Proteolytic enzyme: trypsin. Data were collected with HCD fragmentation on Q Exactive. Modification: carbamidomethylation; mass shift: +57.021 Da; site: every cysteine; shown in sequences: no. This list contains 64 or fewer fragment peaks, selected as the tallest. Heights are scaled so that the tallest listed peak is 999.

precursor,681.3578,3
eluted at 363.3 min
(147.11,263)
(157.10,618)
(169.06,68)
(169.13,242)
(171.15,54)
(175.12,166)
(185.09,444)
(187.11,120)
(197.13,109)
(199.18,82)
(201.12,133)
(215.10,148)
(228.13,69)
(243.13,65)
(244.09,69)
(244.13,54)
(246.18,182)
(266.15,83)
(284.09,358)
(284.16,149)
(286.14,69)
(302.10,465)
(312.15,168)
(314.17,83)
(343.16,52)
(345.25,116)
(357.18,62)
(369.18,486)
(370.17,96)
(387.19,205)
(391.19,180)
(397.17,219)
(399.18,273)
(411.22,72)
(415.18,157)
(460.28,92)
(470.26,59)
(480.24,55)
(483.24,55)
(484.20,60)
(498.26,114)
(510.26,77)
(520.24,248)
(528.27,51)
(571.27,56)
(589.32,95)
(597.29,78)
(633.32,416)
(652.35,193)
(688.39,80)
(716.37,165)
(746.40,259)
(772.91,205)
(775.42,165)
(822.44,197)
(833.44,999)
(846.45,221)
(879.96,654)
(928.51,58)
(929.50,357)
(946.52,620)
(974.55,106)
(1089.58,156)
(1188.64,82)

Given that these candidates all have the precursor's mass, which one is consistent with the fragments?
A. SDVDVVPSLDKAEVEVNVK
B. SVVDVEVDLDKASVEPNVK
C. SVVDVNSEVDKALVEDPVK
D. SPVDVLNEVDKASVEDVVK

Candidate D, SPVDVLNEVDKASVEDVVK.

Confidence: 0.99
Matched peaks: y1 147.11 | a2 157.10 | internal PV-CO 169.13 | b2 185.09 | internal SV 187.11 | internal PV 197.13 | internal VD 215.10 | internal LN 228.13 | internal NE 244.09 | internal DK 244.13 | y2 246.18 | b3-H2O 266.15 | b3 284.16 | internal PVD 312.15 | internal VDV 314.17 | internal NEV 343.16 | y3 345.25 | internal LNE 357.18 | internal ASVE 387.19 | b4 399.18 | internal PVDV 411.22 | y4 460.28 | a5 470.26 | b5-H2O 480.24 | b5 498.26 | y5 589.32 | y18+++ 652.35 | y6 688.39 | y13++ 716.37 | y14++ 772.91 | y7 775.42 | y15++ 822.44 | y8 846.45 | y16++ 879.96 | y17++ 929.50 | y9 974.55 | y10 1089.58 | y11 1188.64